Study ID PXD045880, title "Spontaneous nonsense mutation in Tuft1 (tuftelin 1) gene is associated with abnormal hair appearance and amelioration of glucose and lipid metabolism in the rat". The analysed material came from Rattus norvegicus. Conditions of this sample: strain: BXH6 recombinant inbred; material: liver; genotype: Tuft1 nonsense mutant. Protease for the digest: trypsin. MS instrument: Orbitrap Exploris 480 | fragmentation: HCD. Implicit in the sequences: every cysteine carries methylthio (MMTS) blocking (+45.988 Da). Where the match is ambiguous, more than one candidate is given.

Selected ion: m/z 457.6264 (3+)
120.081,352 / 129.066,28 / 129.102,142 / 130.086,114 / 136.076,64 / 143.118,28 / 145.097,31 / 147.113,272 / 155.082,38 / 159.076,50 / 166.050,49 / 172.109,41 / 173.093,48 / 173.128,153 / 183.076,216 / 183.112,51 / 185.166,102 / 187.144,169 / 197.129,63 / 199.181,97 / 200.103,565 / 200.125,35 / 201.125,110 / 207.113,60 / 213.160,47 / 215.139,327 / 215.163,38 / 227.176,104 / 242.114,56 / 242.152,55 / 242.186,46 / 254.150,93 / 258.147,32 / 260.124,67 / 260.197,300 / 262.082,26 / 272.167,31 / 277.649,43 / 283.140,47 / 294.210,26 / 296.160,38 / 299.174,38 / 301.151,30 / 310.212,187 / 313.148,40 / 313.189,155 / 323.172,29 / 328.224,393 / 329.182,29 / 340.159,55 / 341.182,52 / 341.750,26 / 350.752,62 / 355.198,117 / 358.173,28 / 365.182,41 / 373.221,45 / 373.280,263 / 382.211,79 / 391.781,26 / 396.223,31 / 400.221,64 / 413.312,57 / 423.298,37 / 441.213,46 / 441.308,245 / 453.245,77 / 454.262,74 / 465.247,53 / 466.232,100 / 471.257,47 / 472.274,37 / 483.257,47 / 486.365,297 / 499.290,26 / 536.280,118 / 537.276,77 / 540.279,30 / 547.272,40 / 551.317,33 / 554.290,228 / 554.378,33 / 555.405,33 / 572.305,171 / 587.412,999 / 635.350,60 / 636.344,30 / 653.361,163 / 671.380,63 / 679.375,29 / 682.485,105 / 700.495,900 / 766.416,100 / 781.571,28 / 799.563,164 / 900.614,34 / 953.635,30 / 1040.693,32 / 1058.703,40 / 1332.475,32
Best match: AQLSATVLTLLIK - firm, 99%
Modifications: none
Elemental formula: C63H115N15O18
Calculated monoisotopic mass: 1369.8545 Da
Intensity explained: 75%
Backbone bonds with an ion: 11 of 12
From protein: Lon protease homolog, mitochondrial (Lonp1, Q924S5)
Residues: 679-691
Organism: Rattus norvegicus
Order not fixed by the main ion series: A1-Q2
Peak annotations: 129.102 -> y1-H2O, 130.086 -> y1-NH3, 145.097 -> int AT-CO, 147.113 -> y1, 155.082 -> int AT-H2O, 159.076 -> int SA, 172.109 -> a2, 173.093 -> int AT, 173.128 -> int LS-CO, 183.076 -> b2-NH3, 183.112 -> int LS-H2O, 185.166 -> int VL-CO, 187.144 -> y3++, 197.129 -> int LT-H2O, 199.181 -> int LL-CO, 200.103 -> b2, 201.125 -> int LS, 213.160 -> int VL, 215.139 -> int LT, 227.176 -> int LL, 242.114 -> int SAT-H2O, 242.152 -> int QL, 242.186 -> y2-H2O, 260.124 -> int SAT, 260.197 -> y2, 294.210 -> y5++, 296.160 -> b3-NH3, 310.212 -> int LTL-H2O, 313.189 -> b3, 328.224 -> int LTL, 329.182 -> int QLS, 341.750 -> y6-H2O++, 350.752 -> y6++, 373.280 -> y3, 382.211 -> b4-H2O, 400.221 -> b4, 441.308 -> int LTLL, 453.245 -> b5-H2O, 471.257 -> b5, 486.365 -> y4, 554.290 -> b6-H2O, 572.305 -> b6, 587.412 -> y5, 653.361 -> b7-H2O, 671.380 -> b7, 682.485 -> y6-H2O, 700.495 -> y6, 799.563 -> y7, 900.614 -> y8, 953.635 -> y9-H2O